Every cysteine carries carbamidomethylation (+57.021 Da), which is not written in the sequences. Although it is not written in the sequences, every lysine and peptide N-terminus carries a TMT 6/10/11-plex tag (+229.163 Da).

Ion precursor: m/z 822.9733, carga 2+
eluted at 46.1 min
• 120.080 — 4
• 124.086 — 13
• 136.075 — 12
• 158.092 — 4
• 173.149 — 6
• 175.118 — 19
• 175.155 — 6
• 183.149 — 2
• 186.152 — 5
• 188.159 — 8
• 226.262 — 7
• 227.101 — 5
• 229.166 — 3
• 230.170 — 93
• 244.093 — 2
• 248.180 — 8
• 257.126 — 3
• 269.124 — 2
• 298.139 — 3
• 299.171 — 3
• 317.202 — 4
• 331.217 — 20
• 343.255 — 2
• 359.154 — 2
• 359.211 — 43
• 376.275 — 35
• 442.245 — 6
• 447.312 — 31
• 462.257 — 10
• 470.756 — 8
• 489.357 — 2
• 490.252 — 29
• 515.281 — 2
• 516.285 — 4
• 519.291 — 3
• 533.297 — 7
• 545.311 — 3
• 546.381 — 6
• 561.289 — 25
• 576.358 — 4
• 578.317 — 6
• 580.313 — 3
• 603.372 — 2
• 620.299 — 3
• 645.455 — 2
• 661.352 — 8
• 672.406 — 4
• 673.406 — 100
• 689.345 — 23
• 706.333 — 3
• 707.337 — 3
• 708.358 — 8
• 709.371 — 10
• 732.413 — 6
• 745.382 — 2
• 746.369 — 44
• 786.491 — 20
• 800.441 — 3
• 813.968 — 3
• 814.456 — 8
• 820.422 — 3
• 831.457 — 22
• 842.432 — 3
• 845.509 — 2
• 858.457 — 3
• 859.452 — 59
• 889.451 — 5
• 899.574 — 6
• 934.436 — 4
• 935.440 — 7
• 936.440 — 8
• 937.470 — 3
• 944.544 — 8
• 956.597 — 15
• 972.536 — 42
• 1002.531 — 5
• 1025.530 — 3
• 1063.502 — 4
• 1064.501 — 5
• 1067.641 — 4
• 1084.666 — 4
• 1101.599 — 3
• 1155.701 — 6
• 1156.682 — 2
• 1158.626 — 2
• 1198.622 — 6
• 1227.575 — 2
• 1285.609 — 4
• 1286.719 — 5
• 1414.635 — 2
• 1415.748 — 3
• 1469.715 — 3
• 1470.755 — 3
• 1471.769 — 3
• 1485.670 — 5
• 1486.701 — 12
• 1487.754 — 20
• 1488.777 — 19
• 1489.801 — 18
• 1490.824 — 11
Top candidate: EMAQGLLPEAK
Match probability: 0.99
Other possibilities: none
PTMs: only the fixed ones
Monoisotopic mass: 1643.9322 Da
Explained intensity: 65%
Backbone bonds with an ion: 10 of 10
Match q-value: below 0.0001
Source protein: Integrator complex subunit 11 (INTS11, Q5TA45)
Protein positions: 464-474
Species: Homo sapiens
Residues the ladder does not order: none
Assigned peaks: {"y1": 376.28, "y2": 447.31, "y3": 576.36, "y4": 673.41, "y5": 786.49, "y6": 899.57, "y7": 956.60, "y9": 1155.70, "y10": 1286.72, "b1": 359.21, "b2": 490.25, "b3": 561.29, "b4": 689.35, "b5": 746.37, "b6": 859.45, "b7": 972.54, "b9": 1198.62, "b6-NH3": 842.43, "a1": 331.22, "a2": 462.26, "a3": 533.30, "a4": 661.35, "a6": 831.46, "a7": 944.54, "precursor-H2O²⁺": 813.97, "precursor-NH3²⁺": 814.46, "internal-PE": 227.10, "internal-PEA": 298.14, "internal-QGL": 299.17, "intact tag": 230.17}

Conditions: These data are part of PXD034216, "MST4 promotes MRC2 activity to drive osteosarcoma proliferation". Species: Homo sapiens. Conditions of this sample: strain: SaOS-2; material: osteosarcoma cells; tmt mix: MST4 overexpression and empty vector control, three replicates each. Digested with trypsin. Mass spectrometer: Orbitrap Fusion. Fragmentation method: HCD.